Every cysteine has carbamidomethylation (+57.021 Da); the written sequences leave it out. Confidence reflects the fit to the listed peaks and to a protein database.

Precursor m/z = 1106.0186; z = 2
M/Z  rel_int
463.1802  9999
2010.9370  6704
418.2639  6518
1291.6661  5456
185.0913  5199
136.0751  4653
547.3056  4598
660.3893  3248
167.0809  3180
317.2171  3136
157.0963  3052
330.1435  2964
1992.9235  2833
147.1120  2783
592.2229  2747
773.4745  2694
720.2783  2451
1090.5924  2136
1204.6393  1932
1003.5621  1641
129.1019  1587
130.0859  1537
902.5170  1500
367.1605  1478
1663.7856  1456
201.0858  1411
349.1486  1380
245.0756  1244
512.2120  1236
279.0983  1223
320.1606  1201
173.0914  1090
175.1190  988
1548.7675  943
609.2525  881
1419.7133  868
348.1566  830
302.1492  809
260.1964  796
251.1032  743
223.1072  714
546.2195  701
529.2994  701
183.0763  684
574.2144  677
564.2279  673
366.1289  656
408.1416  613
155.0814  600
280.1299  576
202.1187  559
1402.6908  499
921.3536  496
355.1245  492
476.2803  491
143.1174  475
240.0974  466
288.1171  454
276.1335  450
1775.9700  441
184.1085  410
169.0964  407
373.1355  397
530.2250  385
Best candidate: EAPSYDEQSNSTELLETGIK [99%]
Molecular formula: C93H147N23O39
Calculated mass: 2210.0227 Da
Error: -0.0 ppm
Matched intensity: 88%
Bonds covered: 16 of 19
Precursor neutral mass: 2210.023 Da
Residues the ladder does not order: E1-A2, P3-Y5
Annotated peaks:
463.18	int. PSYD
2010.94	y18
418.26	y4
1291.67	y12
185.09	int. PS
136.08	imm Y
547.31	y5
660.39	y6
167.08	int. PS-H2O
317.22	y3
157.10	int. PS-CO
330.14	int. PSY-H2O
1992.92	y18-H2O
147.11	y1
592.22	int. PSYDE
773.47	y7
720.28	int. PSYDEQ
1090.59	y10
1204.64	y11
1003.56	y9
129.10	y1-H2O
130.09	y1-NH3
902.52	y8
367.16	b4-H2O
1663.79	y15
201.09	b2
245.08	int. DE
279.10	int. YD
173.09	a2
1548.77	y14
1419.71	y13
348.16	int. PSY
260.20	y2
251.10	int. SY
223.11	int. SY-CO
529.30	y5-H2O
183.08	b2-H2O
366.13	int. SYD
280.13	b3-H2O
1402.69	y13-NH3
355.12	int. DEQ-H2O
288.12	int. ETG
169.10	int. AP
373.14	int. DEQ
530.23	b5-H2O

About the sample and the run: Digested with trypsin. The peptides were measured on Q Exactive. Charge deconvolution was applied to those fragments whose charge was readable.